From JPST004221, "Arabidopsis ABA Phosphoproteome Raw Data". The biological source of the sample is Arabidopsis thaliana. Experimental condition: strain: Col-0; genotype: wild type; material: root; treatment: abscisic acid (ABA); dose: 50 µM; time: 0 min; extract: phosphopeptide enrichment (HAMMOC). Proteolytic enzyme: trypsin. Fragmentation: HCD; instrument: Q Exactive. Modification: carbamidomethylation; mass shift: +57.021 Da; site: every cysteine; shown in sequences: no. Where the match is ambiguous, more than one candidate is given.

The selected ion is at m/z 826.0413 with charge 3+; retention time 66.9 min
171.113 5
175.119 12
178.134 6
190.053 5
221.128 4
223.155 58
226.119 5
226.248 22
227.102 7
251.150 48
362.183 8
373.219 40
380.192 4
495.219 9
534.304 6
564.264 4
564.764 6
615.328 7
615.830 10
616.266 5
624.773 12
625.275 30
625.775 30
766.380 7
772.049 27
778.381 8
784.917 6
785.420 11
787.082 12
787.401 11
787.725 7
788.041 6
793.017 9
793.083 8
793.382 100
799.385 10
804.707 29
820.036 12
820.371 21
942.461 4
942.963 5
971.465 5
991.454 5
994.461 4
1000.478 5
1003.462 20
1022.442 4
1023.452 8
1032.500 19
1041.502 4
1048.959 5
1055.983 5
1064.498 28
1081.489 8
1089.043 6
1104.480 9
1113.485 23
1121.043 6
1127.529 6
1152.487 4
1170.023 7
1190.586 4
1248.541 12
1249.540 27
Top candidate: HIEDTWM[Oxidation]QELNANRPAT[Phospho]PTR (0.75); else HIEDT[Phospho]WM[Oxidation]QELNANRPATPTR (0.15)
The doubt is over which residue is modified.
Peak annotations, taking the likeliest candidate:
175.12,y1
373.22,y3
625.28,y5
991.45,y16++
1048.96,y17++
1113.49,y18++
1170.02,y19++
251.15,b2
380.19,b3
495.22,b4
942.46,y16-H3PO4++
1064.50,y18-H3PO4++
1081.49,y18-CH4SO++
1104.48,y18-H2O++
1121.04,y19-H3PO4++
362.18,b3-H2O
1003.46,b17-H3PO4++
223.16,a2
793.38,precursor-H3PO4+++
804.71,precursor-CH4SO+++
820.04,precursor-H2O+++
820.37,precursor-NH3+++
942.96,y16-H3PO4++ isotope